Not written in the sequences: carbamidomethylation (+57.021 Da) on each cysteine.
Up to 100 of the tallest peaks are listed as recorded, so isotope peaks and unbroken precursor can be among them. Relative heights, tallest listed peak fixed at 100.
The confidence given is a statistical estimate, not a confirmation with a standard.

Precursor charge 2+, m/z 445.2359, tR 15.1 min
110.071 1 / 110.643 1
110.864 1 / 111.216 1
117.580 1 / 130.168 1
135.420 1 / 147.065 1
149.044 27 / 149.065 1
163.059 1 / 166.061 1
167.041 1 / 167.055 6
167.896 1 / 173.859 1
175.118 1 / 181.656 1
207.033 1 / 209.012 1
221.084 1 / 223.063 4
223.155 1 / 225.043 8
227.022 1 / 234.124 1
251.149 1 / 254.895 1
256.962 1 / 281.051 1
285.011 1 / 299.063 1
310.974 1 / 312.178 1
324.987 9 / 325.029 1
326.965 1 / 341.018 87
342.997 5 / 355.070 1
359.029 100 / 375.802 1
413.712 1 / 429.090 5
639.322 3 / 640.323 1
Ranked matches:
- LHPTEHR (60%)
- other (40%)
Fragment annotation: y5 (639.322) | b2 (251.149) | imm H (110.071) | a2 (223.155) | y5 isotope (640.323) | y1 (175.118) | y2 (312.178)

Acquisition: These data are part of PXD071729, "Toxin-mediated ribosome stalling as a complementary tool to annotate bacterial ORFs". The origin of the sample is Mycobacterium tuberculosis H37Rv. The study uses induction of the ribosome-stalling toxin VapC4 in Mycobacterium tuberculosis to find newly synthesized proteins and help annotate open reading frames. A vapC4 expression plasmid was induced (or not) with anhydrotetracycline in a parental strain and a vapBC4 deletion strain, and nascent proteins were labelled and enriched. Peptides were produced with trypsin as the protease. Acquisition was done on Orbitrap Eclipse.